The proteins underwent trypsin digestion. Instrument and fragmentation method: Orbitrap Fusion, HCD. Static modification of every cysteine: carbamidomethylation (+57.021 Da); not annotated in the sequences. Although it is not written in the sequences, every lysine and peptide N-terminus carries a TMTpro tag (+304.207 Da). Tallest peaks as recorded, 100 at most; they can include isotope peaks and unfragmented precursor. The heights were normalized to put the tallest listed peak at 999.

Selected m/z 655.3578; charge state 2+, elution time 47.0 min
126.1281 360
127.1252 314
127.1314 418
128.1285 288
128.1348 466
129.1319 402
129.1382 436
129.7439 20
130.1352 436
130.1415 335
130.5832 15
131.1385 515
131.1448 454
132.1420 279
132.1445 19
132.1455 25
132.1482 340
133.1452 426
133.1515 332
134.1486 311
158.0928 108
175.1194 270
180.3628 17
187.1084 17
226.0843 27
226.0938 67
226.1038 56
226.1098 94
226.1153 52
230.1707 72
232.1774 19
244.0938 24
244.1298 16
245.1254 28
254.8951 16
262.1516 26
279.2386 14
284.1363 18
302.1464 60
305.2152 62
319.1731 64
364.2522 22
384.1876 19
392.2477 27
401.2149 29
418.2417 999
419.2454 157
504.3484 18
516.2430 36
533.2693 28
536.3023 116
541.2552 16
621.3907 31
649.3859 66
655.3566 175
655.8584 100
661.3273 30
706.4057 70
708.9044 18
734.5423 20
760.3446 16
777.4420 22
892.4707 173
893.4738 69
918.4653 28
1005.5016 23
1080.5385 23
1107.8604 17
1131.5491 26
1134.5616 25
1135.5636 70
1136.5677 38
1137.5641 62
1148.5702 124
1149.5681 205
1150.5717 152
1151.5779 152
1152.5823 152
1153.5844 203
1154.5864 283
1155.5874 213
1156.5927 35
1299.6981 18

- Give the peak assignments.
  y1 +R 175.1194
y2 +S 262.1516
y3 +G 319.1731
y4 +V 418.2417
y5 +D 533.2693
y7 +GA 661.3273
y10 +SGL 918.4653
b1 +S 392.2477
b3 +SG 536.3023
b4 +L 649.3859
b5 +G 706.4057
b6 +A 777.4420
b7 +D 892.4707
y1-NH3 158.0928
y2-NH3 245.1254
y3-NH3 302.1464
y4-NH3 401.2149
y5-NH3 516.2430
a1 364.2522
a4 621.3907
prec++ 655.3566
int(GAD) 244.0938
int(VGS) 244.1298
cleaved tag 305.2152
reporter ion 126.1281
reporter ion 127.1252
reporter ion 127.1314
reporter ion 128.1285
reporter ion 128.1348
reporter ion 129.1319
reporter ion 129.1382
reporter ion 130.1352
reporter ion 130.1415
reporter ion 131.1385
reporter ion 131.1448
reporter ion 132.1420
reporter ion 132.1445
reporter ion 132.1455
reporter ion 132.1482
reporter ion 133.1452
reporter ion 133.1515
reporter ion 134.1486
y4 isotope 419.2454
prec++ isotope 655.8584
b7 isotope 893.4738

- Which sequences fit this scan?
  SSGLGADVGSR
Est. probability: 99%
Also possible: none in contention